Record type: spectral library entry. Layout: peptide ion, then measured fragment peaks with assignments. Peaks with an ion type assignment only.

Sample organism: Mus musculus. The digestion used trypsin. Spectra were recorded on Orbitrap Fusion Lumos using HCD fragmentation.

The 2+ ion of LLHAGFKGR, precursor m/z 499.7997
(110.072, 13) <imm H>
(175.119, 3) <y1+>
(199.181, 9) <a2+>
(209.105, 7) <internal HA>
(227.174, 2) <b2+>
(232.141, 2) <y2+>
(251.151, 2) <internal LH>
(318.186, 2) <y6++>
(346.226, 3) <b3-H2O+>
(364.236, 18) <b3+>
(386.716, 100) <y7++>
(435.272, 6) <b4+>
(443.258, 15) <y8++>
(564.327, 27) <y5+>
(635.365, 46) <y6+>
(772.421, 21) <y7+>
Estimated confidence: confident, 99%